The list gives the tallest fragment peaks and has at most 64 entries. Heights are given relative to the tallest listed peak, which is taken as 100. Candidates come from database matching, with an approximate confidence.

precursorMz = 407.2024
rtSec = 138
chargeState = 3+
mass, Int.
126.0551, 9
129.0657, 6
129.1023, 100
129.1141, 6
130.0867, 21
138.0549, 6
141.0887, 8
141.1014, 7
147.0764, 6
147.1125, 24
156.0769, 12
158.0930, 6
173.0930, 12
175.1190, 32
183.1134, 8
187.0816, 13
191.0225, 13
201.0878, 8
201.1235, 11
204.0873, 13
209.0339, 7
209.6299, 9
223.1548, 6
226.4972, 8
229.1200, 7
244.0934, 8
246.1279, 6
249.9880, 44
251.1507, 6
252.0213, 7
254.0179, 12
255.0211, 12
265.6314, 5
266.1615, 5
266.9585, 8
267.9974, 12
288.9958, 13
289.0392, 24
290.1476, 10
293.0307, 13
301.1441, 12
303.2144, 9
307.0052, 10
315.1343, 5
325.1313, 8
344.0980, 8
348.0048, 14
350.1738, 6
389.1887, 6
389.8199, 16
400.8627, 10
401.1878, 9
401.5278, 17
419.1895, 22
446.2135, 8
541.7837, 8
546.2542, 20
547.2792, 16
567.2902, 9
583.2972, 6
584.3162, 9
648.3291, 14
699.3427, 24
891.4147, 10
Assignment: KAENETKEDR
Chance of being right: 0.99
Modifications: none | Formula: C48H82N16O21 | Theoretical neutral mass: 1218.5840 Da | Error: +1.1 ppm | Matched intensity: 22% | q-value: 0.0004 | Source protein: Sterol 24-C-methyltransferase (ERG6, A0ABP0D419) | Location: 60-69 | Precursor neutral mass: 1218.585 Da | Residues the ladder does not order: A2-E3
Peak identities: 175.1190 -> y1, 290.1476 -> y2, 419.1895 -> y3, 547.2792 -> y4, 648.3291 -> y5, 389.1887 -> y6++, 891.4147 -> y7, 446.2135 -> y7++, 546.2542 -> y9++, 158.0930 -> y1-NH3, 265.6314 -> y4-NH3++, 183.1134 -> b2-NH3, 401.5278 -> parent-NH3+++, 129.1141 -> immonium R

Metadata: Taxon: Sporothrix sp. EVs lyophilized, bead-lysed in 8 M urea, reduced (DTT), alkylated (iodoacetamide), trypsin-digested, stage-tip desalted; nanoLC C18 90-min gradient on Orbitrap Exploris 480, DDA with HCD. The protease used was trypsin. Instrument used: Orbitrap Exploris 480. Fragmentation used: HCD.